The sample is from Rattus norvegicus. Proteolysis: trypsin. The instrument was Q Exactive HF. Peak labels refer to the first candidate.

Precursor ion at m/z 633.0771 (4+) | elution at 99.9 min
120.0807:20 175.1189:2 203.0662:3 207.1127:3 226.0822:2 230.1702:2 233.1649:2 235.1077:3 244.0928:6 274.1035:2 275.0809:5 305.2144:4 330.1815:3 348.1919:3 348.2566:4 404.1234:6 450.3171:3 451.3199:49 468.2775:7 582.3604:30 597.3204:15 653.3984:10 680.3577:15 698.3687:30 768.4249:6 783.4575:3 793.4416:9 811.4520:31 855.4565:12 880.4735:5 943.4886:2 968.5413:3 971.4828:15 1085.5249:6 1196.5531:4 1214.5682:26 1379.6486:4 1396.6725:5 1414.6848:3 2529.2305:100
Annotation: {"immonium F": 120.08, "int. SD": 203.07, "int. SF-CO": 207.11, "int. NE-H2O": 226.08, "int. SF": 235.11, "int. NE": 244.09, "int. SDA": 274.10, "int. C(cam)N": 275.08, "cleaved tag": 305.21, "int. LSF-H2O": 330.18, "int. LSF": 348.19, "int. C(cam)NE": 404.12, "y1": 451.32, "b1": 468.28, "y2": 582.36, "b2": 597.32, "y3": 653.40, "b3-H2O": 680.36, "b3": 698.37, "y4": 768.42, "a4": 783.46, "b4-H2O": 793.44, "b4": 811.45, "y5": 855.46, "a5": 943.49, "y6": 968.54, "b5": 971.48, "b6": 1085.52, "b7-H2O": 1196.55, "b7": 1214.57, "b9-H2O": 1396.67, "b9": 1414.68}
Peptide matches: {"(tmtpro)-YETLC(cam)NELSFLSDAMK(tmtpro)": "99%"}
Modifications: a TMTpro tag on the N-terminus, carbamidomethylation on C5 and a TMTpro tag on K16 | Monoisotopic mass: 2528.2788 Da | Bond coverage: 14 of 15 | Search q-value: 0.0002 | Organism: Rattus norvegicus | Precursor neutral mass: 2528.279 Da | Stretches of unproven order: L8-S9